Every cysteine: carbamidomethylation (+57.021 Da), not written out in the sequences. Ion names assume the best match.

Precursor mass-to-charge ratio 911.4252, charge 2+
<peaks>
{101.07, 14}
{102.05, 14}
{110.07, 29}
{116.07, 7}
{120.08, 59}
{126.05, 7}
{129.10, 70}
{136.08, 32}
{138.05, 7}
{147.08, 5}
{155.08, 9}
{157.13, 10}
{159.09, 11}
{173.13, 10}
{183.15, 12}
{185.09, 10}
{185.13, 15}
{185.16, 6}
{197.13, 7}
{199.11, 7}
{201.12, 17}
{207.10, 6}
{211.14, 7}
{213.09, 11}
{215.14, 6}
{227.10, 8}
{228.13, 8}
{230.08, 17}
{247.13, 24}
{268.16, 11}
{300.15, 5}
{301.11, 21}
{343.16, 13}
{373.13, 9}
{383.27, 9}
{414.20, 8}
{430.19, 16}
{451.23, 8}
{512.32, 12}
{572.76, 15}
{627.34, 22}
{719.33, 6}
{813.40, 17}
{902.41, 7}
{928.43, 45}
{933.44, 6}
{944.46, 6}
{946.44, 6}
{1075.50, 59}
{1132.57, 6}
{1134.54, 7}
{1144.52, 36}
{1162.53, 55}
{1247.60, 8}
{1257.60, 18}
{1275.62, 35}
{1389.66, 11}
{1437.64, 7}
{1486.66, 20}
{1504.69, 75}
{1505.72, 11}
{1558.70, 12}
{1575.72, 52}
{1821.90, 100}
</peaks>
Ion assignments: 247.13 -> y2+, 383.27 -> b3+, 512.32 -> b4+, 627.34 -> b5+, 813.40 -> b7+, 928.43 -> b8+, 1075.50 -> b9+, 1162.53 -> b10+, 1275.62 -> b11+, 1389.66 -> b12+, 1504.69 -> b13+, 1575.72 -> b14+, 300.15 -> y3-H2O+, 1144.52 -> b10-H2O+, 572.76 -> b10-H2O++, 1257.60 -> b11-H2O+, 1486.66 -> b13-H2O+, 1558.70 -> b14-NH3+, 1134.54 -> a10+, 902.41 -> p-H2O++, 157.13 -> int. AL-CO, 173.13 -> int. SL-CO, 185.13 -> int. AL, 201.12 -> int. SL, 228.13 -> int. LN, 230.08 -> int. ND, 301.11 -> int. NDA, 343.16 -> int. LND, 414.20 -> int. LNDA, 430.19 -> int. SLND, 102.05 -> imm E, 120.08 -> imm F
Likeliest peptide: RLLEDGEDFSLNDALD
P(correct): 0.99
Elemental formula: C77H120N20O31; Calculated monoisotopic mass: 1820.8428 Da; Cleavages seen: 11 of 15; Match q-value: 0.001; Protein match: Keratin, type I cytoskeletal 18 (Krt18, P05784); Precursor neutral mass: 1820.836 Da

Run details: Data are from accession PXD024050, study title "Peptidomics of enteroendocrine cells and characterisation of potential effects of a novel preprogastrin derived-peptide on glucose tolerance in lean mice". Organism: Mus musculus. The spectra come from peptides that were not subjected to protease digestion. The data come from Q Exactive.